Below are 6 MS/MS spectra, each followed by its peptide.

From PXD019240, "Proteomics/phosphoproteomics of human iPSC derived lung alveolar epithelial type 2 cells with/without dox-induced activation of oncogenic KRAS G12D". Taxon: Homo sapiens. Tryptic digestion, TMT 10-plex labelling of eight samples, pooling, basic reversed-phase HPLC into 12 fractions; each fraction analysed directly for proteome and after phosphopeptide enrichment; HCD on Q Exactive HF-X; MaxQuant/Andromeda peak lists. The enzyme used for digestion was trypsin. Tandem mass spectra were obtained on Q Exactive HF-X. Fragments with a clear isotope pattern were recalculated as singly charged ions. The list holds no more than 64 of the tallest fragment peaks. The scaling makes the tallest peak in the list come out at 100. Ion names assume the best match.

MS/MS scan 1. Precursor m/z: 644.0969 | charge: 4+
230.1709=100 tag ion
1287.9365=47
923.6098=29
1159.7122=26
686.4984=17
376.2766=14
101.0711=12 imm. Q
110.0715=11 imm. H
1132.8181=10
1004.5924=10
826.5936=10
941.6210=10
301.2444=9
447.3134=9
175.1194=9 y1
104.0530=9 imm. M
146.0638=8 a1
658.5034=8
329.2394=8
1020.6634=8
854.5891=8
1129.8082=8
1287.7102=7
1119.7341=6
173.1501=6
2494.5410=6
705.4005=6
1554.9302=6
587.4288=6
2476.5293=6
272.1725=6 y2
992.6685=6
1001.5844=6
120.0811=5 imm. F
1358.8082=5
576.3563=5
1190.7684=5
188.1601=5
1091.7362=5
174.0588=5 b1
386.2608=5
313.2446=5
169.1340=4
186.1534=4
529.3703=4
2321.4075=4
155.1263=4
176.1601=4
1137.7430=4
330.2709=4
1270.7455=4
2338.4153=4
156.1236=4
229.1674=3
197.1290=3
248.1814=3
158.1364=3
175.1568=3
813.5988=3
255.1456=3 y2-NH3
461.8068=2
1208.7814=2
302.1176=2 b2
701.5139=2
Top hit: (+42.01)-MQSNK(+229.16)TFNLEK(+229.16)QNHTPR (prob. 0.90)

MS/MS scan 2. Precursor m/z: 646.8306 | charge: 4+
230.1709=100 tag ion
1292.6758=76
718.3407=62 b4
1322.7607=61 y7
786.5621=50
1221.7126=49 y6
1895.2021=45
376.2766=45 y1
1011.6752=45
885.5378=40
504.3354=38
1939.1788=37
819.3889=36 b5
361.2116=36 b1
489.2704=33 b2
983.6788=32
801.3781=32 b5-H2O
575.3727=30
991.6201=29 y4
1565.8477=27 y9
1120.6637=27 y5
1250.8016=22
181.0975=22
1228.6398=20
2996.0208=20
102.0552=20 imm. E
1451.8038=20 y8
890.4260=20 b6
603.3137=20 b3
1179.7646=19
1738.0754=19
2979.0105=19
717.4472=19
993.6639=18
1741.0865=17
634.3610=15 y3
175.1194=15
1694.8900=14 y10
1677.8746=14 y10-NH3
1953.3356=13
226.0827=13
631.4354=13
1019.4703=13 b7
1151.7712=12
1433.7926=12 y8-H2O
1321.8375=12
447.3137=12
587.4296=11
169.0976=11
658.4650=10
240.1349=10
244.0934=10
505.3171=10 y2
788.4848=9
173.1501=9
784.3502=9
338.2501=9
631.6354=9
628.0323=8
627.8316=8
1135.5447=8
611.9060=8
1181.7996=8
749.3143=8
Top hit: (+229.16)-MQNDTAENETTEK(+229.16)EEK(+229.16) (prob. 0.99)

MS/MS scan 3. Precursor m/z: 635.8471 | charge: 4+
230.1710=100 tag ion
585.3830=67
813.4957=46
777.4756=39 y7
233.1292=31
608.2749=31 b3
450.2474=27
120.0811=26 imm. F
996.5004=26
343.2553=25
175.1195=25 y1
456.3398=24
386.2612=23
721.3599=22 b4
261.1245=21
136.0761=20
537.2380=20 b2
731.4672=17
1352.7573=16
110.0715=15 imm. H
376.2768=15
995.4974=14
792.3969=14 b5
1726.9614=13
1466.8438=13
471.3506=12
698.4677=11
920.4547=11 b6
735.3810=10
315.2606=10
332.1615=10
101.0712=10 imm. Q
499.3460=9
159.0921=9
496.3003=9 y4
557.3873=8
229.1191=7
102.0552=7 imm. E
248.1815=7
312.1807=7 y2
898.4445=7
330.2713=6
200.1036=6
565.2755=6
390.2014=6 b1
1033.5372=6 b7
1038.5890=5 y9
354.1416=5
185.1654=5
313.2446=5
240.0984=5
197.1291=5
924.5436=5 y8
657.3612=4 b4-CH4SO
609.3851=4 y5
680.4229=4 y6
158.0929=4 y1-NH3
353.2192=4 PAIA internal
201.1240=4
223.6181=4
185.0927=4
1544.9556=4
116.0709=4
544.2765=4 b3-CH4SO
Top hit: (+229.16)-C(+57.02)M(+15.99)ALAQLLVEQNFPAIAIHR (prob. 0.99)

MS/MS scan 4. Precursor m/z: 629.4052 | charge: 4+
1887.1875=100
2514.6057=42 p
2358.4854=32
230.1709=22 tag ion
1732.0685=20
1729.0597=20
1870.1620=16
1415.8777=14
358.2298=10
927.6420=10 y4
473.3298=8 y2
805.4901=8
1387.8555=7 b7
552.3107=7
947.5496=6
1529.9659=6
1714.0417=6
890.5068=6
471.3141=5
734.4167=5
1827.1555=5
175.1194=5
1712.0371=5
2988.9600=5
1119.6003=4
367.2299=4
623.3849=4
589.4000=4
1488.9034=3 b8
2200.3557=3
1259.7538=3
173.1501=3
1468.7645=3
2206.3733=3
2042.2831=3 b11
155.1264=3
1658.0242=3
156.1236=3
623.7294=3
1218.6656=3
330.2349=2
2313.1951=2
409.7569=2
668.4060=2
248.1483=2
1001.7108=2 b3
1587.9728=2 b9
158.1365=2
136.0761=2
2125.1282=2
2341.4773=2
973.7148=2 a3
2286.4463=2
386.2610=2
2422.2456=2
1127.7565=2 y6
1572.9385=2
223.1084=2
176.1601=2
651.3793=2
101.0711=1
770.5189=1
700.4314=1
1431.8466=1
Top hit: (+229.16)-K(+229.16)GK(+229.16)PSSDTVPK(+229.16)PK(+229.16) (prob. 0.90)

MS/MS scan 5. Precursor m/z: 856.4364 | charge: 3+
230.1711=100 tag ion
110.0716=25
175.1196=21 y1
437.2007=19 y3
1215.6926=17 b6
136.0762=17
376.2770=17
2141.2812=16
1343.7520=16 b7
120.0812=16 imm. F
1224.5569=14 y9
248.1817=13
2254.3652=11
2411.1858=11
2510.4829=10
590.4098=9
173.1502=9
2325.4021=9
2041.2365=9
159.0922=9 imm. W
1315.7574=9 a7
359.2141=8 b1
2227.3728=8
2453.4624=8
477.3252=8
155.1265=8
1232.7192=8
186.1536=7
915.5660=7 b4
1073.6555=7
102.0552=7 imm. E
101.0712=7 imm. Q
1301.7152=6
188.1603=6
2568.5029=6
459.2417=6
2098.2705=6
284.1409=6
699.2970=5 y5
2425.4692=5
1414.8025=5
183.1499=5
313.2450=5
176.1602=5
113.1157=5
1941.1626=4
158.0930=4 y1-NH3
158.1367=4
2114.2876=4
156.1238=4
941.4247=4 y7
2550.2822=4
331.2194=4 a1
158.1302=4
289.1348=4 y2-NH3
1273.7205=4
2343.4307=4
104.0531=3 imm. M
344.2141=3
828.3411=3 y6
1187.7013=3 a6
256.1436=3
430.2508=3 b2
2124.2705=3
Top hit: (+229.16)-EAQK(+229.16)WNQPWLEFDMMR (prob. 0.99)

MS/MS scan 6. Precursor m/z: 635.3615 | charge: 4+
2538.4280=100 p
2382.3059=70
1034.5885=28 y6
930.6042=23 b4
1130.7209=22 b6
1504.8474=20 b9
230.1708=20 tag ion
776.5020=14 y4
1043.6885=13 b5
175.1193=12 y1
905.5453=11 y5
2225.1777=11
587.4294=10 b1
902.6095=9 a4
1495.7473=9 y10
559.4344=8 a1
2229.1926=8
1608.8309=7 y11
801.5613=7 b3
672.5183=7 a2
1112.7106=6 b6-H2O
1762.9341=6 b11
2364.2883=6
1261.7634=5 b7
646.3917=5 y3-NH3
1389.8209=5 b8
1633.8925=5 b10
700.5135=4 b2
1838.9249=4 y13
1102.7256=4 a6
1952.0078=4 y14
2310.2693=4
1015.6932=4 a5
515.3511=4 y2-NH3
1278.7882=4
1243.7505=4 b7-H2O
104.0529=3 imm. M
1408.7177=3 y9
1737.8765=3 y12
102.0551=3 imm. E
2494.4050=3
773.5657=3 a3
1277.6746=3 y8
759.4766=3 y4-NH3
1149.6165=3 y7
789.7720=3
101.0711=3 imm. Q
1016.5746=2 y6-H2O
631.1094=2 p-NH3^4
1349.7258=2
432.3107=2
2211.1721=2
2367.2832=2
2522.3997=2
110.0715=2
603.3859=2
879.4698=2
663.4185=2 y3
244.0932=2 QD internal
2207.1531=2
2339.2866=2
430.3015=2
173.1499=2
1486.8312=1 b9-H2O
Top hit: (+229.16)-K(+229.16)LTELSMQDEELMK(+229.16)R (prob. 0.99)